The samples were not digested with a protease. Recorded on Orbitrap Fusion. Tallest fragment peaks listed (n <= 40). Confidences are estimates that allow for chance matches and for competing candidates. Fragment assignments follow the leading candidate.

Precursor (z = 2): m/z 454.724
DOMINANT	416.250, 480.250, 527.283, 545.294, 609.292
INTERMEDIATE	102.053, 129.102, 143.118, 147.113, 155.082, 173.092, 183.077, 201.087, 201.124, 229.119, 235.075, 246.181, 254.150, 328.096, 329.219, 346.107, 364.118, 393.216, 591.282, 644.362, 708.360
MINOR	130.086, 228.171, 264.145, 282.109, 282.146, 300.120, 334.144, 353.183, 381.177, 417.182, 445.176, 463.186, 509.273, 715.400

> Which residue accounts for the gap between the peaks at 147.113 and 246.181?
With a residue mass of 99.068, valine (V) matches the gap of 99.068.

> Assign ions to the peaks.
a1: 102.053
y1-H2O: 129.102
y1-NH3: 130.086
y1: 147.113
a2: 173.092
b2-H2O: 183.077
b2: 201.087
int VE-CO: 201.124
y2-H2O: 228.171
int VE: 229.119
int SM[Oxidation]: 235.075
y2: 246.181
b3-H2O: 282.146
y3-CH4SO: 329.219
int SM[Oxidation]V: 334.144
int ESM[Oxidation]-H2O: 346.107
int ESM[Oxidation]: 364.118
y3: 393.216
y4-CH4SO: 416.250
int VESM[Oxidation]: 463.186
y4: 480.250
y5-CH4SO: 545.294
y5-H2O: 591.282
y5: 609.292
y6-CH4SO: 644.362
y6: 708.360
y7-CH4SO: 715.400

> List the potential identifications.
EAVESM[Oxidation]VK, firm

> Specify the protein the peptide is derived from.
Protein FAM136A (FAM136A, Q96C01), residues 11 to 18.

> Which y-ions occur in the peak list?
y1, y2, y3, y4, y5 and y6.